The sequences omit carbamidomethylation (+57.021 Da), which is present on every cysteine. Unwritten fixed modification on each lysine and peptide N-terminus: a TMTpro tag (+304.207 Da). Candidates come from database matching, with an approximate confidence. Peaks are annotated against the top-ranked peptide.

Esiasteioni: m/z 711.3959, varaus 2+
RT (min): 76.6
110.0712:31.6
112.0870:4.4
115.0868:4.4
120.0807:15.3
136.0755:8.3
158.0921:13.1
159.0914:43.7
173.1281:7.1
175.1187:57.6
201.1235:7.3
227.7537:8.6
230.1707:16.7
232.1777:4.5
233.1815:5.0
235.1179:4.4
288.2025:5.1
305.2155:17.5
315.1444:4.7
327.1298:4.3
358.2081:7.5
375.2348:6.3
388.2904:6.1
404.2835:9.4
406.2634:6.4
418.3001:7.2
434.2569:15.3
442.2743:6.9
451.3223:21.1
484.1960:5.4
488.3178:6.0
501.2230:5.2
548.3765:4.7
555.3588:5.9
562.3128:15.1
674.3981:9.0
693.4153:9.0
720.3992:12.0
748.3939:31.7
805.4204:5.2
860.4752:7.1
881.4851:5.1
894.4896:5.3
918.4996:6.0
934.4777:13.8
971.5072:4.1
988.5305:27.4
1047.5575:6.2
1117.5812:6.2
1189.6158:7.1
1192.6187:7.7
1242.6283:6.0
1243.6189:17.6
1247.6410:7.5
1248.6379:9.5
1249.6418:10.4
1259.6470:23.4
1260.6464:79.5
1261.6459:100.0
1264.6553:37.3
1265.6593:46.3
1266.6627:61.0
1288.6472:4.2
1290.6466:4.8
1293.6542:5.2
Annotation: 175.1187 = y1, 288.2025 = y2, 375.2348 = y3, 488.3178 = y4, 674.3981 = y5, 860.4752 = y6, 988.5305 = y7, 434.2569 = b1, 562.3128 = b2, 748.3939 = b3, 934.4777 = b4, 1047.5575 = b5, 158.0921 = y1-NH3, 358.2081 = y3-NH3, 971.5072 = y7-NH3, 406.2634 = a1, 720.3992 = a3, 501.2230 = int. QWW, 112.0870 = imm. R-NH3, 159.0914 = imm. W, 305.2155 = cleaved tag
Candidates, best first: {"EQWWLSLR": "99%"}
Chemical formula: C61[13C]7H101N15[15N]2O16
Theoretical neutral mass: 1420.7788 Da
Matched intensity: 32%
Bond coverage: 7 of 7
Protein: ATP-dependent 6-phosphofructokinase, liver type (PFKL, P17858)
Taxon: Homo sapiens
Neutral mass: 1420.777 Da

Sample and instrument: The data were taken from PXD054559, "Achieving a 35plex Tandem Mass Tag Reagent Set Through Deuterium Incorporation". Organism of origin: Homo sapiens. Recorded for this sample: material: cells. Digestion protease: trypsin. How were the ions fragmented? By HCD.